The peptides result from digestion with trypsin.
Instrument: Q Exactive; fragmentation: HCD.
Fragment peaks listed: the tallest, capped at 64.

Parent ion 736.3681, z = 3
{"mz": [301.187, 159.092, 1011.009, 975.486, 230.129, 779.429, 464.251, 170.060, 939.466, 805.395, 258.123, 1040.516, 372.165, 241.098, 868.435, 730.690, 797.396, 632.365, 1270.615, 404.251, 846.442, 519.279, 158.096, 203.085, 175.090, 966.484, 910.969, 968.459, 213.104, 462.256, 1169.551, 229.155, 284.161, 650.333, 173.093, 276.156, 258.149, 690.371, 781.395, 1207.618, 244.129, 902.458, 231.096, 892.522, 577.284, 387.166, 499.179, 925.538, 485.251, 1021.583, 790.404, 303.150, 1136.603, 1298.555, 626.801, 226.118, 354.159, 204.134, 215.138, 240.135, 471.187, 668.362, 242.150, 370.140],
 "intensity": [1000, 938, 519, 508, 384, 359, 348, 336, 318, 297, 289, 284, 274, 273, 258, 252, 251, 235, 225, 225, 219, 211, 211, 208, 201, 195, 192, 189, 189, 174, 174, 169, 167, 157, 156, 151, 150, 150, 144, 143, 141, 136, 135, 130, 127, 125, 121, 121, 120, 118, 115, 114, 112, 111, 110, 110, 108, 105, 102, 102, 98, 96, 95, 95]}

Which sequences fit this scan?
WAEELQDKADELFLDKEK, 99%

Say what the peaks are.
W immonium (159.092), y17 2+ (1011.009), y16 2+ (975.486), a2 (230.129), y6 (779.429), b2 (258.123), prec-NH3 3+ (730.690), y5 (632.365), y3 (404.251), y14 2+ (846.442), y4 (519.279), b16 2+ (966.484), y15 2+ (910.969), y2 (276.156), y2-H2O (258.149), y13-NH3 2+ (781.395), y10 (1207.618), internal DK (244.129), y15-NH3 2+ (902.458), y7 (892.522), b3 (387.166), y9 (1136.603), b11-NH3 (1298.555), y11 2+ (668.362), internal LQ (242.150)

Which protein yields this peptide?
Spermatogenesis-associated protein 20-like TRX domain-containing protein (NEMVEDRAFT_v1g171824, A7SLB5), residues 550 to 567.